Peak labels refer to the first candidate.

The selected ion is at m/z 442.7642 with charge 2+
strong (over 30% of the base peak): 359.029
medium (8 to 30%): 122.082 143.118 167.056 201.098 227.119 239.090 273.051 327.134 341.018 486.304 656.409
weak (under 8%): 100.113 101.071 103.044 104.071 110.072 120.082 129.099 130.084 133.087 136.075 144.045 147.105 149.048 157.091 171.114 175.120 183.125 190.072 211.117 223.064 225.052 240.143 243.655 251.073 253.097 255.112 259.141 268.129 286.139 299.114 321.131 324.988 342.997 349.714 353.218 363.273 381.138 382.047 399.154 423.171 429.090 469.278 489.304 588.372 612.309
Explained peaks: 175.120 y1, 486.304 y4, 243.655 y4 2+, 656.409 y6, 286.139 b3, 259.141 y2-NH3, 469.278 y4-NH3, 268.129 b3-H2O
Top candidate: EVGIPITR
ID confidence: 0.90
Formula: C39H69N11O12; Mass error: +1.3 ppm; Bond coverage: 4 of 7; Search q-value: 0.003; Order taken from the database: E1-V2, P5-T7

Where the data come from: Material from Paramecium tetraurelia was analysed. Sample details: material: whole-cell extract; time: beginning of sexual cycle (meiosis); medium: WGP medium, then starved; extract: anti-FLAG immunoprecipitate. The digesting enzyme was trypsin. MS/MS acquired on Q Exactive.